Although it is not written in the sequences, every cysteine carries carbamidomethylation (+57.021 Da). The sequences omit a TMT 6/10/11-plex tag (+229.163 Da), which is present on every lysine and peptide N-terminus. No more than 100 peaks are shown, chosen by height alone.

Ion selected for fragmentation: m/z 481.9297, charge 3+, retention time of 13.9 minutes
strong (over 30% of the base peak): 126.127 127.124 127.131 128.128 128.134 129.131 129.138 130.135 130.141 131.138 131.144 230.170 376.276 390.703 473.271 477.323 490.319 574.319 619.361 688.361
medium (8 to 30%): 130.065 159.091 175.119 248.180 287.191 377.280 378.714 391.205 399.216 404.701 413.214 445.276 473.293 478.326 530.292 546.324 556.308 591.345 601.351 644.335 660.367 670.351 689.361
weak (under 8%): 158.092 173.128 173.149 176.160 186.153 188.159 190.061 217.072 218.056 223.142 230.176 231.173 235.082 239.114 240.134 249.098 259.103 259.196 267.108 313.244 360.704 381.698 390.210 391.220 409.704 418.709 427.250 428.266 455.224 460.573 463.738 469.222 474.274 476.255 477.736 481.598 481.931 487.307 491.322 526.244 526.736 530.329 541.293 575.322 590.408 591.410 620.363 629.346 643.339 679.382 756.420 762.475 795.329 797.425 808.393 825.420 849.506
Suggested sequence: GWTNHENK (very high)
Mods: only the fixed ones
Elemental formula: C58[13C]8H100N16[15N]2O18
Share of listed intensity explained: 75%
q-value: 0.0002
Protein match: UEV and lactate/malate dehyrogenase domains (Uevld, A0A8I6ALM7)
Residues: 173-180
Species: Rattus norvegicus
Labelled peaks:
| m/z | ion |
|---|---|
| 230.170 | whole tag |
| 688.361 | b4 |
| 490.319 | y2 |
| 619.361 | y3 |
| 128.134 | tag reporter |
| 376.276 | y1 |
| 130.135 | tag reporter |
| 131.144 | tag reporter |
| 130.141 | tag reporter |
| 126.127 | tag reporter |
| 129.131 | tag reporter |
| 129.138 | tag reporter |
| 127.124 | tag reporter |
| 127.131 | tag reporter |
| 128.128 | tag reporter |
| 574.319 | b3 |
| 131.138 | tag reporter |
| 473.271 | b2 |
| 404.701 | b5-NH3²⁺ |
| 660.367 | a4 |
| 287.191 | b1 |
| 445.276 | a2 |
| 601.351 | y3-H2O |
| 689.361 | b4 isotope |
| 378.714 | y4²⁺ |
| 546.324 | a3 |
| 556.308 | b3-H2O |
| 473.293 | y2-NH3 |
| 670.351 | b4-H2O |
| 413.214 | b5²⁺ |
| 377.280 | y1 isotope |
| 159.091 | imm. W |
| 469.222 | b6-NH3²⁺ |
| 808.393 | b5-NH3 |
| 756.420 | y4 |
| 491.322 | y2 isotope |
| 267.108 | HE internal |
| 620.363 | y3 isotope |
| 239.114 | HE-CO internal |
| 249.098 | HE-H2O internal |
| 231.173 | whole tag isotope |
| 476.255 | prec-NH3³⁺ |
| 474.274 | b2 isotope |
| 477.736 | b6²⁺ |
| 825.420 | b5 |
| 797.425 | a5 |
| 575.322 | b3 isotope |
| 481.931 | prec³⁺ |
| 259.196 | a1 |
| 526.244 | b7-NH3²⁺ |

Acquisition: Derived from Rattus norvegicus. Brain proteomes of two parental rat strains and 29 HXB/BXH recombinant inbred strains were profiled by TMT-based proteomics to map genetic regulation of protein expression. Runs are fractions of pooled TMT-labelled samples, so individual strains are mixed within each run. Enzyme: trypsin. MS/MS on Orbitrap Fusion, fragmentation by HCD.